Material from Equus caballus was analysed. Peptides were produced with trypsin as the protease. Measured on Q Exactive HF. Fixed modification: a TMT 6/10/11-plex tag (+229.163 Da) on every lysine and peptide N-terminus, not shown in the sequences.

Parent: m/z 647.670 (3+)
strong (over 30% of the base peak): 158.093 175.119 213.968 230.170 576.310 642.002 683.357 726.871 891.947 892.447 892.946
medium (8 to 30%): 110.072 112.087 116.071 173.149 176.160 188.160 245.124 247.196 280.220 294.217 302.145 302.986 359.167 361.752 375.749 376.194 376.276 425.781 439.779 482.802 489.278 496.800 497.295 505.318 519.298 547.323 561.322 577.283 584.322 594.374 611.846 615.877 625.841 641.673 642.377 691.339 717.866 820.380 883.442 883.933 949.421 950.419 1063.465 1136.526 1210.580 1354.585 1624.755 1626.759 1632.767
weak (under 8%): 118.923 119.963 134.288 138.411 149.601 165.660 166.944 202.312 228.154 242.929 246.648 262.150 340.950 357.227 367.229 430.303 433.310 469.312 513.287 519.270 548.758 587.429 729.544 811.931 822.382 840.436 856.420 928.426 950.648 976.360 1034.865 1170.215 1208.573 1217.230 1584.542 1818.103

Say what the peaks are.
y1 (175.119) | y2 (262.150) | y4 (376.194) | y5 (489.278) | y6 (576.310) | y7 (691.339) | y8 (820.380) | y9 (949.421) | y10 (1063.465) | y12 (1354.585) | b1 (587.429) | b1^2+ (294.217) | b2^2+ (375.749) | b3^2+ (439.779) | b4^2+ (496.800) | b5^2+ (561.322) | b6^2+ (625.841) | b7^2+ (683.357) | b8^2+ (726.871) | b10^2+ (811.931) | b11^2+ (840.436) | y1-17 (158.093) | y2-17 (245.124) | y3-17 (302.145) | y4-17 (359.167) | b8-18^2+ (717.866) | p-18^3+ (641.673) | p-17^3+ (642.002) | R-17 immonium (112.087) | intact tag (230.170) | b4^2+ M+1 (497.295) | y9 M+1 (950.419)

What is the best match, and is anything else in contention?
- KYQNEEDSLGGSR | 0.99

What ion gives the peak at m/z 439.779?
The peak at m/z 439.779 is b3^2+: the first 3 residues (KYQ), charge 2+.

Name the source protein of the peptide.
2-methoxy-6-polyprenyl-1,4-benzoquinol methylase, mitochondrial (COQ5, F7AVJ5), residues 180 to 192.

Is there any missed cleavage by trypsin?
1 in total, after K1.

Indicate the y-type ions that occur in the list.
y1, y2, y4, y5, y6, y7, y8, y9, y10 and y12.